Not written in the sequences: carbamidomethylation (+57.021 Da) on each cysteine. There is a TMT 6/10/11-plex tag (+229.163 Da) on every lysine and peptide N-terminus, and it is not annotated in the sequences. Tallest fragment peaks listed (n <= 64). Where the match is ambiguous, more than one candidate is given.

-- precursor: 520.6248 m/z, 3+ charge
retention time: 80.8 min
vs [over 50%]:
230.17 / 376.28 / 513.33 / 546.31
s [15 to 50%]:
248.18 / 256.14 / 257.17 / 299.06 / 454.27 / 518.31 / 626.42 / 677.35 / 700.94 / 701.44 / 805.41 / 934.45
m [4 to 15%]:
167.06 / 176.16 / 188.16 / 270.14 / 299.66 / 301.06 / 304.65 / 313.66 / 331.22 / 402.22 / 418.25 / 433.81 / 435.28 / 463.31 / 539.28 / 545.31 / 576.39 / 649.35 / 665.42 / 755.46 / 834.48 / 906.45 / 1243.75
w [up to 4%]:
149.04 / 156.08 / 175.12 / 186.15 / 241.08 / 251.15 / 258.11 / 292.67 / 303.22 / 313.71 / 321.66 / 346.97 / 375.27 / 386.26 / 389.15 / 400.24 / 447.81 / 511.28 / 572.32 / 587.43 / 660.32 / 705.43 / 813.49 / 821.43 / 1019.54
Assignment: TSQMQELHK (0.99)
PTMs: only the fixed ones
Chemical formula: C61[13C]8H116N16[15N]2O20S
Calculated monoisotopic mass: 1558.8543 Da
Mass error: -1.1 ppm
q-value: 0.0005
Protein match: U4/U6 small nuclear ribonucleoprotein Prp4 (PRPF4, O43172)
Protein positions: 208-216
Species: Homo sapiens
Measured neutral mass: 1558.853 Da
Peak annotations: 376.28 [y_1] | 513.33 [y_2] | 257.17 [y_2++] | 626.42 [y_3] | 313.71 [y_3++] | 755.46 [y_4] | 331.22 [b_1] | 418.25 [b_2] | 546.31 [b_3] | 677.35 [b_4] | 805.41 [b_5] | 934.45 [b_6] | 400.24 [b_2-H2O] | 660.32 [b_4-NH3] | 303.22 [a_1] | 518.31 [a_3] | 649.35 [a_4] | 906.45 [a_6] | 251.15 [internal LH] | 258.11 [internal QE] | 389.15 [internal MQE] | 230.17 [tag ion]

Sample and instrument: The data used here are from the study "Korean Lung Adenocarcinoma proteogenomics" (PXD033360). Organism: Homo sapiens. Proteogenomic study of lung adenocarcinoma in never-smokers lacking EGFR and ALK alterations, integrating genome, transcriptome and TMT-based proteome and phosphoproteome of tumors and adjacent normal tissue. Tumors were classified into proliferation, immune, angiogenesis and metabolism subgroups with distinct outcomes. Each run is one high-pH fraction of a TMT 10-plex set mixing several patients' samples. Protease for the digest: trypsin. Fragmentation: HCD; instrument: Q Exactive.